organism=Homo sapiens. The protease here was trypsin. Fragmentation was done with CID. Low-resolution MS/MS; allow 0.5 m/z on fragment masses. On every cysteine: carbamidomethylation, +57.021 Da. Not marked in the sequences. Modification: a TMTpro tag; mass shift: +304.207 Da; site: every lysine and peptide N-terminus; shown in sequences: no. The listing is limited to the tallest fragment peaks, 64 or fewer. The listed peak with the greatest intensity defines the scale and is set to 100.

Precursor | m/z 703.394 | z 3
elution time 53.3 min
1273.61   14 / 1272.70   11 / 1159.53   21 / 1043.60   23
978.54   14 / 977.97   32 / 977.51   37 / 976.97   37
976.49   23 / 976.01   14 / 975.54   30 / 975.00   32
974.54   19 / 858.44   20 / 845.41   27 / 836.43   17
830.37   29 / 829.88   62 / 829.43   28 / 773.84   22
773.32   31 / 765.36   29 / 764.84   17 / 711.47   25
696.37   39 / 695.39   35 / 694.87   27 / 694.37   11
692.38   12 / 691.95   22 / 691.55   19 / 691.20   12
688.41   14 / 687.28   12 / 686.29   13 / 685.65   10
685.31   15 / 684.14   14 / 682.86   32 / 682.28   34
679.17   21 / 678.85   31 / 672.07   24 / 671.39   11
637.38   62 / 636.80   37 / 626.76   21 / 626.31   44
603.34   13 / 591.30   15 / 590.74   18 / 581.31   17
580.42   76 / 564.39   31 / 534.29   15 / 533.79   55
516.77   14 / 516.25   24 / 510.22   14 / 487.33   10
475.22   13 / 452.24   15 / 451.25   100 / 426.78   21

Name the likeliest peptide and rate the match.
AVQNQWQLQQEK 0.99

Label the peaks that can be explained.
y1 451.25; y1 iso1 452.24; b2 475.22; b6++ 516.25; y2 or b7++ 580.42; b3 603.34; b8++ 636.80; b9-H2O++ 691.95; y8++ 696.37; b10++ 764.84; b11++ 829.88; y4 836.43; b5 845.41; b7 1159.53; b8 1272.70

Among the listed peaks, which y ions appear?
y1, y4 and y8.